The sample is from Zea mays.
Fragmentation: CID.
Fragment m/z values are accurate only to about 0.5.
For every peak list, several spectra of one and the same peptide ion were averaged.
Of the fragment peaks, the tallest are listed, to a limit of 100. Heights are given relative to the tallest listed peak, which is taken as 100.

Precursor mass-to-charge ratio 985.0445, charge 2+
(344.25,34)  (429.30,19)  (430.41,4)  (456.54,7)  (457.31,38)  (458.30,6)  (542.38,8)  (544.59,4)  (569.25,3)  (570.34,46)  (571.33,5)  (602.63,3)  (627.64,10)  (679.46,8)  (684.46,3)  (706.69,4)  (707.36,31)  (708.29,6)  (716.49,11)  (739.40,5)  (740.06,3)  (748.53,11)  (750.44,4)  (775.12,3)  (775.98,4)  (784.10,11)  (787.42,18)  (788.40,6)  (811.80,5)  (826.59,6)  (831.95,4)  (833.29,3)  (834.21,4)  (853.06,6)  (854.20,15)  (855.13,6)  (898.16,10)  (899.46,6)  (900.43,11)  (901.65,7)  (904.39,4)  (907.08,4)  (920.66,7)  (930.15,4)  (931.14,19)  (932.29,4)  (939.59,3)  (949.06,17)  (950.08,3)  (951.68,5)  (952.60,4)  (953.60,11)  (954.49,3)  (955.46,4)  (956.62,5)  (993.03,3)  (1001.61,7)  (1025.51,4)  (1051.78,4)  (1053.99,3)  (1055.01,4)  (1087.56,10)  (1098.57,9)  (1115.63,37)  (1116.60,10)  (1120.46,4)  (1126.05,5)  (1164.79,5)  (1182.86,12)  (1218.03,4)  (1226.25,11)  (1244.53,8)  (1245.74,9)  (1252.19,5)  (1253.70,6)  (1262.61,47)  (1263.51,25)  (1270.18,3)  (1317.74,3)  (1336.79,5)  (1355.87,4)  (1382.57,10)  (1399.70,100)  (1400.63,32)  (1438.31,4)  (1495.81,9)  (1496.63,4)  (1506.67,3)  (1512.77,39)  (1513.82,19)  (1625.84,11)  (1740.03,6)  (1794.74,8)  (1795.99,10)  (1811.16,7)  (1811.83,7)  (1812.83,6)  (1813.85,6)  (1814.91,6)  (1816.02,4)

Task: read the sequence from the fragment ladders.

The precursor at m/z 985.0445 with charge 2+ has a neutral mass of 1968.074 Da.

Stepping through the y ions from the C-terminus, beginning from water plus a proton (19.018):
y? 716.49: +697.47 = a gap, left open
y? 787.42: +70.93 = A
y? 900.43: +113.01 = L/I
y? 1001.61: +101.18 = T
y? 1115.63: +114.02 = N
y? 1262.61: +146.98 = F
y? 1399.70: +137.09 = H
y? 1512.77: +113.07 = L/I
y? 1625.84: +113.07 = L/I
The gap from the last y ion to the whole peptide (MH+) is 343.24, which corresponds to N with the terminal +229.16

Reading the b ions from the N-terminus, with a proton (1.007) as the start:
b1 344.25: +343.24 = N with the terminal +229.16
b2 457.31: +113.06 = L/I
b3 570.34: +113.03 = L/I
b4 707.36: +137.02 = H
b? 1182.86: +475.50 = a gap, left open
b? 1253.70: +70.84 = A
b? 1495.81: +242.11 = possibly E + L/I, or N + Q (order not shown)
Step from the last b ion to MH+ less water: 455.26 = a gap, left open

That gives [TMT6plex]-NLLHFNTLA[242.11][455.26]; these steps do not settle the rest. Leu and Ile weigh the same, so both are written L.

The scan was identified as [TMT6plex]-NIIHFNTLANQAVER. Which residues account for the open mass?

242.11 Da is NQ, whose residues add up to 242.102.
455.26 Da is AVER, whose residues add up to 455.249.
The whole peptide comes to 1968.074 Da, against 1968.074 measured.

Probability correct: 0.99
Annotation:
ion	m/z
b1+	344.25
a2+	429.30
b2+	457.31
b2+ M+1	458.30
a3+	542.38
b3+	570.34
b3+ M+1	571.33
b9++	627.64
a4+	679.46
b4+	707.36
b4+ M+1	708.29
y6+	716.49
b12++	784.10
y7+	787.42
y7+ M+1	788.40
a5+	826.59
b14++	898.16
y8+	900.43
y9+	1001.61
y10-NH3+	1098.57
y10+	1115.63
y10+ M+1	1116.60
b8-H2O+	1164.79
b8+	1182.86
y11-H2O+	1244.53
b9+	1253.70
y11+	1262.61
y11+ M+1	1263.51
y12+	1399.70
y12+ M+1	1400.63
b11+	1495.81
b11+ M+1	1496.63
y13+	1512.77
y13+ M+1	1513.82
y14+	1625.84